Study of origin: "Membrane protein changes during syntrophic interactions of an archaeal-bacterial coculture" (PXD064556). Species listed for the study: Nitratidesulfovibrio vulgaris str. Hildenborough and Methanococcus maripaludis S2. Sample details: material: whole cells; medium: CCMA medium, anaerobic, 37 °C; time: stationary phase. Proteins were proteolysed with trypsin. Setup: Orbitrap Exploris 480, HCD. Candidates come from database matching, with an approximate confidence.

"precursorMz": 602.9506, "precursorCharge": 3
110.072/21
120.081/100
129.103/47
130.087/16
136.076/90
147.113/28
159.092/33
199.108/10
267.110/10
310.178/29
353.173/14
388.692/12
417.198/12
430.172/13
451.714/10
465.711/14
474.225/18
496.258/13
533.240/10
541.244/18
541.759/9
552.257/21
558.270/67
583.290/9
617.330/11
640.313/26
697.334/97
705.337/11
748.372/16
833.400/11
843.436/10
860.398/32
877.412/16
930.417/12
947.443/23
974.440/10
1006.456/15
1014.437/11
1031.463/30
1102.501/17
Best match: KYEHFAGNYGGSWYK (prob. 99%)
PTMs: none; Chemical formula: C86H111N21O23; Bonds covered: 11 of 14; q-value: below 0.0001; Source protein: Hydroxylamine reductase (hcp, Q6LZA9); Taxon: Methanococcus maripaludis; Measured neutral mass: 1805.830 Da; Order taken from the database: K1-H4
Marked peaks:
imm H	110.07
imm F	120.08
y1-H2O	129.10
y1-NH3	130.09
imm Y	136.08
y1	147.11
imm W	159.09
int. EH	267.11
y2	310.18
b5^2	353.17
b6^2	388.69
b7^2	417.20
int. YEH	430.17
b8-NH3^2	465.71
b8^2	474.23
y3	496.26
b4-NH3	541.24
b4	558.27
y4	583.29
y5	640.31
y6	697.33
b5	705.34
b7	833.40
y7	860.40
b8-NH3	930.42
b8	947.44
y8	974.44
y9-NH3	1014.44
y9	1031.46
y10	1102.50